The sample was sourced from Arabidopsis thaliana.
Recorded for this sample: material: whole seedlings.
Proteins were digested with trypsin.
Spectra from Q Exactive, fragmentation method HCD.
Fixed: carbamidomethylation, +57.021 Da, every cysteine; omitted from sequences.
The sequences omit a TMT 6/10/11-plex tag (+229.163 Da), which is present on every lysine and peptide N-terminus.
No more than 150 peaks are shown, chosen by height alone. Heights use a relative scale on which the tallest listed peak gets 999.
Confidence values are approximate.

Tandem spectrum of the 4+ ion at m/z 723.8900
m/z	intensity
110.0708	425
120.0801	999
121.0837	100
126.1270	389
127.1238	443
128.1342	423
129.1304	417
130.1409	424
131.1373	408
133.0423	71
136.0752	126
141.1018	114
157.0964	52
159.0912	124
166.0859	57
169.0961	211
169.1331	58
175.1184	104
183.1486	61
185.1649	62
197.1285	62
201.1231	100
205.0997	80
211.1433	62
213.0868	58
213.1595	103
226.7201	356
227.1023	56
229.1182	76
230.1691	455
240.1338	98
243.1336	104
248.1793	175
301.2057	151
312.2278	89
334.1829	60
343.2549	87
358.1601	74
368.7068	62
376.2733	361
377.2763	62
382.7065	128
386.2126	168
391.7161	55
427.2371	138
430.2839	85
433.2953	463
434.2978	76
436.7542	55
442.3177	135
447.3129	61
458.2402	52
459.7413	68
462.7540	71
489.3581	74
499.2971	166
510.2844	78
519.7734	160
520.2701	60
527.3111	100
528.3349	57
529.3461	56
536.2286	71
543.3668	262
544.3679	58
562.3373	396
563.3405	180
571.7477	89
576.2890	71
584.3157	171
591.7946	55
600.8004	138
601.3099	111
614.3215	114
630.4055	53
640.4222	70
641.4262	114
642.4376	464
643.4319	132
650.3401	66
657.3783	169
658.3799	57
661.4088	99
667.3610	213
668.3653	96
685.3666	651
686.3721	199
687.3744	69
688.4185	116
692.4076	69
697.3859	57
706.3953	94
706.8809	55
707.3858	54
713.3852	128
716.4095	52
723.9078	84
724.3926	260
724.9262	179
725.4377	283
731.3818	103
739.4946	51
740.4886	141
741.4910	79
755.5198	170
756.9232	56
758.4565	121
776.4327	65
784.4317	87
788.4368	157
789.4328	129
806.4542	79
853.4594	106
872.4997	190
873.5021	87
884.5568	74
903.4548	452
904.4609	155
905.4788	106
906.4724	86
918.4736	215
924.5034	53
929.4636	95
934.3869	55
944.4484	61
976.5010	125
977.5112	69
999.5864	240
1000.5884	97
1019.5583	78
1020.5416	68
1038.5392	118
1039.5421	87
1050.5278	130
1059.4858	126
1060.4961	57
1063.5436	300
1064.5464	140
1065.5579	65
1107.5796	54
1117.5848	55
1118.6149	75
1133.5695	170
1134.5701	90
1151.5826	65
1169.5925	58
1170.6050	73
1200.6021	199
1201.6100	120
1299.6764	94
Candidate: APEGTPAAGGMLVVIVHSAEDVEGK
P(correct): 0.99
Next best: none close
Modifications: only the fixed ones
Formula: C121[13C]8H212N30[15N]2O40S
Matched intensity: 46%
Bonds covered: 19 of 24
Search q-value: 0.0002
Interpreted peaks: y1 at 376.2733; y2 at 433.2953; y3 at 562.3373; y4 at 661.4088; y5 at 776.4327; y6 at 905.4788; y7 at 976.5010; y8 at 1063.5436; y9 at 1200.6021; y9 2+ at 600.8004; y10 at 1299.6764; y10 2+ at 650.3401; y11 2+ at 706.8809; y18 2+ at 1020.5416; b1 at 301.2057; b3 at 527.3111; b4 at 584.3157; b5 at 685.3666; b7 at 853.4594; b8 at 924.5034; b10 at 1038.5392; b11 at 1169.5925; y9-H2O 2+ at 591.7946; b5-H2O at 667.3610; b11-H2O at 1151.5826; b21-H2O 2+ at 1107.5796; a3 at 499.2971; a5 at 657.3783; internal PAA at 240.1338; internal LVV at 312.2278; imm(H) at 110.0708; whole tag at 230.1691; tag reporter at 126.1270; tag reporter at 127.1238; tag reporter at 128.1342; tag reporter at 129.1304; tag reporter at 130.1409; tag reporter at 131.1373; y1 isotope at 377.2763; y2 isotope at 434.2978; y3 isotope at 563.3405; y9 2+ isotope at 601.3099; a5 isotope at 658.3799; b5-H2O isotope at 668.3653; b5 isotope at 686.3721; b5 2nd isotope at 687.3744; y11 2+ isotope at 707.3858; y6 isotope at 906.4724; y7 isotope at 977.5112; b10 isotope at 1039.5421; y8 isotope at 1064.5464; y8 2nd isotope at 1065.5579; b11 isotope at 1170.6050; y9 isotope at 1201.6100